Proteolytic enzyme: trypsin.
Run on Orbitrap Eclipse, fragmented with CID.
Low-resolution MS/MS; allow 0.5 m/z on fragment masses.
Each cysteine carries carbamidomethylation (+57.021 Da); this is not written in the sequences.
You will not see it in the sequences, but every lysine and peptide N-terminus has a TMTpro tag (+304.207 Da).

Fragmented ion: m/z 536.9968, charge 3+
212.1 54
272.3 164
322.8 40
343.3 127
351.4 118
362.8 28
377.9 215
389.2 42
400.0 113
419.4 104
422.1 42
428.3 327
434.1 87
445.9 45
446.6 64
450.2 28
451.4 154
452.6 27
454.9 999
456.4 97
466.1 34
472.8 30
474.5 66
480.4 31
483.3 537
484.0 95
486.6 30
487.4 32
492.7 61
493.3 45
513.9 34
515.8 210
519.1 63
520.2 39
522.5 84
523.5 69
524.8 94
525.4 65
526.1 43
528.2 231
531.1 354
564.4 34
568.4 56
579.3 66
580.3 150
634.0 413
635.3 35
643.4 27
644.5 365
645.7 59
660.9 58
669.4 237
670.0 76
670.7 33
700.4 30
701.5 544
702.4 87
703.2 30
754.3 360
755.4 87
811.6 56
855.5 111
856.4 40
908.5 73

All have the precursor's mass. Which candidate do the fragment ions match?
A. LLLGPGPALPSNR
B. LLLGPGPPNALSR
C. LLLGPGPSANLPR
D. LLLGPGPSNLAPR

Answer D: LLLGPGPSNLAPR. b and y ions that find a matching peak: 11 for A, 11 for B, 11 for C and 13 for D.

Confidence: almost certain
Peaks accounted for: y2 (272.3) | y3 (343.3) | b4(2+) (351.4) | y7(2+) (377.9) | b5(2+) (400.0) | b6-18(2+) (419.4) | b6(2+) (428.3) | y9(2+) (454.9) | y4 (456.4) | y10(2+) (483.3) | prec-18(3+) (531.1) | b10(2+) (634.0) | b3 (644.5) | b3 iso1 (645.7) | b11(2+) (669.4) | b4 (701.5) | b4 iso1 (702.4) | y7 (754.3) | y7 iso1 (755.4) | y8 (811.6) | b6 (855.5) | b6 iso1 (856.4) | y9 (908.5)